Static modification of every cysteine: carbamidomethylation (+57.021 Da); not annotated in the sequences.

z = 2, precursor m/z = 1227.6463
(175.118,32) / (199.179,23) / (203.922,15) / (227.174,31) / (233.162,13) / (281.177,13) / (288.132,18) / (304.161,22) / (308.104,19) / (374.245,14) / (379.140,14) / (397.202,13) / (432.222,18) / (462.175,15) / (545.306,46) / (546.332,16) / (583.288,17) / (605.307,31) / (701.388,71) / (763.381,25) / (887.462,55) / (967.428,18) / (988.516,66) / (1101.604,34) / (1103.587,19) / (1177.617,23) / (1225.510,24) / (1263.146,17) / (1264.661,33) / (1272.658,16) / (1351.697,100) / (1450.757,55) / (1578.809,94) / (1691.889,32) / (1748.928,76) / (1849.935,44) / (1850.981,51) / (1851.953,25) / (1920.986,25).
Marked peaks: 175.118 = y1, 304.161 = y2, 432.222 = y3, 545.306 = y4, 701.388 = y6, 887.462 = y7, 988.516 = y8, 1101.604 = y9, 1264.661 = y10, 1351.697 = y11, 1450.757 = y12, 1578.809 = y13, 1691.889 = y14, 1748.928 = y15, 1920.986 = y17, 227.174 = b2, 374.245 = b3, 605.307 = b5, 763.381 = b7, 1103.587 = b10, 199.179 = a2, 288.132 = int. TW, 308.104 = int. FC, 379.140 = int. FCA
Top hit: LLFCATGLQVSYLTWGVLQER
Estimated probability: 0.99
PTMs: only the fixed ones | Calculated mass: 2453.2777 Da | Precursor error: +0.1 ppm | Explained intensity: 75% | From protein: Adenosine 3'-phospho 5'-phosphosulfate transporter 1 (SLC35B2, Q8TB61) | Protein positions: 112-132 | Protein's organism: Homo sapiens | Observed mass: 2453.278 Da | Residues whose order the peaks leave open: G16-V17

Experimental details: Sample organism: Homo sapiens. The instrument was Q Exactive.